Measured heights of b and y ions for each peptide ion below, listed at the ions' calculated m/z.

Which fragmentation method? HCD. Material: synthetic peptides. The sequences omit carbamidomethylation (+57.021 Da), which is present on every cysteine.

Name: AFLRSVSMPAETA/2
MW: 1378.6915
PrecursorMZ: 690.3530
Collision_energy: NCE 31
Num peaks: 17
191.103 38 y2
219.113 2 b2
320.145 4 y3
446.739 4 b8(2+)
488.235 32 y5
488.298 4 b4
495.265 9 b9(2+)
530.784 4 b10(2+)
575.330 1 b5
619.276 2 y6
645.829 3 b12(2+)
674.398 9 b6
761.430 15 b7
892.471 100 b8
1060.561 28 b10
1161.593 12 y11
1189.603 37 b11

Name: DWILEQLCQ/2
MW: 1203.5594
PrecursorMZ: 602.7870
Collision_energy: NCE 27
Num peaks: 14
147.076 76 y1
302.114 100 b2
307.107 97 y2
415.198 66 b3
420.191 30 y3
528.282 23 b4
548.250 23 y4
657.324 17 b5
677.292 12 y5
785.383 20 b6
790.376 16 y6
898.467 19 b7
903.460 8 y7
1058.498 5 b8

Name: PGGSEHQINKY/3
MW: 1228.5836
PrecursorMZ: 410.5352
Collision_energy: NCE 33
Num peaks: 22
155.081 28 b2
182.081 74 y1
212.103 24 b3
269.155 2 y4(2+)
283.122 27 b6(2+)
299.135 20 b4
310.176 52 y2
347.151 100 b7(2+)
401.714 9 y6(2+)
403.693 10 b8(2+)
424.219 28 y3
428.178 55 b5
460.715 13 b9(2+)
509.751 2 y8(2+)
524.762 3 b10(2+)
537.303 7 y4
565.237 62 b6
566.773 24 y10(2+)
665.362 6 y5
693.295 34 b7
802.421 7 y6
920.422 3 b9